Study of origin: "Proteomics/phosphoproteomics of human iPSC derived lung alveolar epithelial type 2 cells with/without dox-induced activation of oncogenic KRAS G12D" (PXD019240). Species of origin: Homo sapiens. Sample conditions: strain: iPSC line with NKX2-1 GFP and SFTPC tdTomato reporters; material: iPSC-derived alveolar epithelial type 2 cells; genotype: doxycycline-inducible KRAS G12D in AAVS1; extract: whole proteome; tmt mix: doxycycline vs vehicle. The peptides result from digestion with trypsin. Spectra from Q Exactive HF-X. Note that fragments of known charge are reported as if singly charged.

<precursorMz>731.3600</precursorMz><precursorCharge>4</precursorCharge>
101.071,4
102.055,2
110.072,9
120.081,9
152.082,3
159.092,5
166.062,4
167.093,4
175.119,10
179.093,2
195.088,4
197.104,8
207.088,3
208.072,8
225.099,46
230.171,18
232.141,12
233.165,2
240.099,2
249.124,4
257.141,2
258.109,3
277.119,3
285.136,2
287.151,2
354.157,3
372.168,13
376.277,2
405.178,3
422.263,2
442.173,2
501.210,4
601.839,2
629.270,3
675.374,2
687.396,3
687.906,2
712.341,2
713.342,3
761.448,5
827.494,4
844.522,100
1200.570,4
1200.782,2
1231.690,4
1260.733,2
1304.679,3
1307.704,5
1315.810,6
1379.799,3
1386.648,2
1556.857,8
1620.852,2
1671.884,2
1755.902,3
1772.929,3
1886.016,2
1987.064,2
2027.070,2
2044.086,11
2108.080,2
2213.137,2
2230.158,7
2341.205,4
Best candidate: SHFEQWGTLTDC[+57.0215]VVM[+15.9949]RDPNTK[+229.1629]R, probability 85%
Modified residues: carbamidomethylation on C12, oxidation on M15 and a TMT 6/10/11-plex tag on K21
Explained intensity: 74%
Bonds covered: 8 of 21
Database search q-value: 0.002
Order not shown by the fragments: S1-H2, G7-D11, C12-D17, P18-K21
Matched peaks: y5 at 844.522 | b2 at 225.099 | whole tag at 230.171 | b3 at 372.168 | y16-CH4SO at 2044.086 | y1 at 175.119 | Imm-F at 120.081 | Imm-H at 110.072 | a2 at 197.104 | y11-CH4SO at 1556.857 | y17-CH4SO at 2230.158 | Imm-W at 159.092 | b4 at 501.210 | Imm-Q at 101.071 | internal-FE-CO at 249.124 | y5-NH3 at 827.494 | internal-EQ at 258.109 | internal-FE at 277.119 | b3-H2O at 354.157 | y13-CH4SO at 1772.929 | internal-FEQ at 405.178 | b2-H2O at 207.088 | b5 at 629.270 | y16 at 2108.080 | internal-HF at 285.136 | y11 at 1620.852 | y15-CH4SO at 1987.064 | internal-HF-CO at 257.141 | y14-CH4SO at 1886.016 | internal-EQ-H2O at 240.099 | y12-CH4SO at 1671.884 | Imm-E at 102.055